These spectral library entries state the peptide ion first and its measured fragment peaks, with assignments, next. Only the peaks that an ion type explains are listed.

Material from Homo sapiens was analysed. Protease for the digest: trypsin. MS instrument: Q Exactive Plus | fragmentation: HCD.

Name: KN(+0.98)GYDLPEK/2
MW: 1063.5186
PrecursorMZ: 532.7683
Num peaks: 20
129.1022 98 y1-H2O
130.0858 29 y1-NH3
136.0757 11 imm Y
147.1128 48 y1
226.1176 10 b2-H2O
227.1010 11 b2-NH3
244.1295 14 b2
258.1440 9 y2-H2O
276.1563 7 y2
373.2084 84 y3
486.2939 31 y4
523.7634 13 parent-H2O^2+
524.2532 35 parent-NH3^2+
562.2239 8 b5-NH3
579.2410 15 b5
675.3010 8 b6-NH3
821.4001 46 y7
918.4301 12 b8
919.4127 9 y8-NH3
936.4291 100 y8
Probability correct: 99%